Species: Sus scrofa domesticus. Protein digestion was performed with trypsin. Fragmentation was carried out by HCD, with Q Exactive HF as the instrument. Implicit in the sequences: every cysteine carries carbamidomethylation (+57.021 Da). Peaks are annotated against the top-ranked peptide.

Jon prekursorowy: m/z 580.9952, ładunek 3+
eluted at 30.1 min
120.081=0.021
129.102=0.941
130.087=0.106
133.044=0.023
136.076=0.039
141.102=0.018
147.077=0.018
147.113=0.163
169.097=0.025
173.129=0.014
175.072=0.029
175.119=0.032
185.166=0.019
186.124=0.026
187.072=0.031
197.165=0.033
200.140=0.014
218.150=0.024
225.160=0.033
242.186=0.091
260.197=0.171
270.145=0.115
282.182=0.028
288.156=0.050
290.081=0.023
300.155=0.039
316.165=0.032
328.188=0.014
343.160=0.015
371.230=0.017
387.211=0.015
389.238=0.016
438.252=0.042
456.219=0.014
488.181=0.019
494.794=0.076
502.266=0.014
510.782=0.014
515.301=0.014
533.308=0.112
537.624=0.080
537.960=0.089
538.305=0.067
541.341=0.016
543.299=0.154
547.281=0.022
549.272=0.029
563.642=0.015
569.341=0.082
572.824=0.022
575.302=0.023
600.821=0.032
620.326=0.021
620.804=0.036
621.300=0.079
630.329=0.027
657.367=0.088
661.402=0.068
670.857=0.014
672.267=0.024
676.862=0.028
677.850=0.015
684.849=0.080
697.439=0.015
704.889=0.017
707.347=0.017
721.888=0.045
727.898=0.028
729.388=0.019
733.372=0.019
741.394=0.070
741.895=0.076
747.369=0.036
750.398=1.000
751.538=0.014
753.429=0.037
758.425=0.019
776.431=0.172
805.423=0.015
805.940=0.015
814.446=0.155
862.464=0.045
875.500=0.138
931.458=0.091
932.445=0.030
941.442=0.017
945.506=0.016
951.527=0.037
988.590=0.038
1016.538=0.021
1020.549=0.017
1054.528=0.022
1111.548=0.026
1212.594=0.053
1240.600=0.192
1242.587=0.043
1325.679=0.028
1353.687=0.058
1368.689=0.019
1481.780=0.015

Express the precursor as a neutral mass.
M = (m/z − 1.00728) × 3 = 1739.964 Da.

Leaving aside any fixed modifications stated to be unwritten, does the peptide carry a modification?
The answer is no.

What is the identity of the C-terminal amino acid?
Lysine [K].

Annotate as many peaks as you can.
750.398 [y13^2+]; 129.102 [y1-H2O]; 260.197 [y2]; 147.113 [y1]; 814.446 [y14^2+]; 543.299 [y14^3+]; 130.087 [y1-NH3]; 242.186 [b2]; 931.458 [y8]; 657.367 [y11^2+]; 741.895 [b13^2+ 13C]; 741.394 [b13^2+]; 721.888 [y12^2+]; 300.155 [GEL internal]; 747.369 [y6]; 225.160 [b2-NH3]; 600.821 [y10^2+]; 549.272 [y4]; 282.182 [b3-NH3]; 672.267 [PSPTCE internal]; 133.044 [imm C(cam)]; 488.181 [PTCE internal]; 141.102 [b3-H2O^2+]; 371.230 [y3-H2O]; 389.238 [y3]; 805.940 [y14-NH3^2+]; 1481.780 [b13]

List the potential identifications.
LKGELLRPSPTCEIK
Confidence: almost certain